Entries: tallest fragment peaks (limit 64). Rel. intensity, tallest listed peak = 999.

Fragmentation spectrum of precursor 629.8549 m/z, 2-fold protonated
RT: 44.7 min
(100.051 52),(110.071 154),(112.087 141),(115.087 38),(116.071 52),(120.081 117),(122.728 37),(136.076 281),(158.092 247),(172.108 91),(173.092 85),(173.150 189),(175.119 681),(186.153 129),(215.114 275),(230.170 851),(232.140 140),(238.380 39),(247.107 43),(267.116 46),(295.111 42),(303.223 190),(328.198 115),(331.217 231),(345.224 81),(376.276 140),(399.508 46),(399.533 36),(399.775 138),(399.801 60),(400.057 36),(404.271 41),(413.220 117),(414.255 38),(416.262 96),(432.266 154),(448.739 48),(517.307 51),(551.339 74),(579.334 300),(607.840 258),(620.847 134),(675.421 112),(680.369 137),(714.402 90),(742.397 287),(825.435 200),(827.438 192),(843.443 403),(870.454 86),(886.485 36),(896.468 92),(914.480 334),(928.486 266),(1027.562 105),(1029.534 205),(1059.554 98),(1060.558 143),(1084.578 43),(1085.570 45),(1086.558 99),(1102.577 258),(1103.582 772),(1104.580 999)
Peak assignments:
y1 +R	175.12
y2 +G	232.14
y3 +L	345.22
y4 +A	416.26
y5 +T	517.31
y6 +Y	680.37
y7 +F	827.44
y8 +T	928.49
b1 +[+229.1629]-T	331.22
b2 +T	432.27
b3 +F	579.33
b4 +Y	742.40
b5 +T	843.44
b6 +A	914.48
b7 +L	1027.56
b8 +G	1084.58
y1-NH3	158.09
y2-NH3	215.11
y3-NH3	328.20
b2-H2O	414.26
b5-H2O	825.44
b6-H2O	896.47
a1	303.22
a2	404.27
a3	551.34
a4	714.40
a6	886.49
precursor-H2O^2+	620.85
internal-TA	173.09
imm R-NH3	112.09
imm F	120.08
imm Y	136.08
cleaved tag	230.17
Peptide candidates:
- [+229.1629]-TTFYTALGR [confident, 99%]
Modified residues: a TMT 6/10/11-plex tag on the N-terminus | Theoretical neutral mass: 1257.6920 Da | Intensity explained: 59% | Bonds covered: 8 of 8 | Precursor neutral mass: 1257.695 Da | Stretches of unproven order: none

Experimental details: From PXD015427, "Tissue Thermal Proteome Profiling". Organism(s): Rattus norvegicus. Proteolytic enzyme: trypsin. Acquisition: HCD on Q Exactive.